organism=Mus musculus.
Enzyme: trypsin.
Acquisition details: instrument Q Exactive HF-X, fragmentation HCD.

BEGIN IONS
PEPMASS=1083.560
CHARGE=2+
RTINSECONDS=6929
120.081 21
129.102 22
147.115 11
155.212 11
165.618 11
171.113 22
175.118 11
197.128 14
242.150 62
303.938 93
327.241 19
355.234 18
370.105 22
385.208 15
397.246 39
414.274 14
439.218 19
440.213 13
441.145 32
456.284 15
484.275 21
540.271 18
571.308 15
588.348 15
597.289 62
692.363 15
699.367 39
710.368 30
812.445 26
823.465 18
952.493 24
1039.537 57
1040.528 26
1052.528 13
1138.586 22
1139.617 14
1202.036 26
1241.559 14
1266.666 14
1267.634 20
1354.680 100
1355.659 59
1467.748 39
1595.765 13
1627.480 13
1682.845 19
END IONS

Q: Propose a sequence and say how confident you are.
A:
* VAALESQISEVSELLGTYEK (prob. 99%)

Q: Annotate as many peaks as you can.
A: y1 at 147.12, y3 at 439.22, y4 at 540.27, y5 at 597.29, y6 at 710.37, y7 at 823.47, y8 at 952.49, y9 at 1039.54, y10 at 1138.59, y11 at 1267.63, y12 at 1354.68, y13 at 1467.75, y15 at 1682.85, b2 at 171.11, b3 at 242.15, b4 at 355.23, b5 at 484.28, b6 at 571.31, b7 at 699.37, b8 at 812.45, y1-H2O at 129.10, y6-H2O at 692.36, a4 at 327.24, a5 at 456.28, int. AALE at 385.21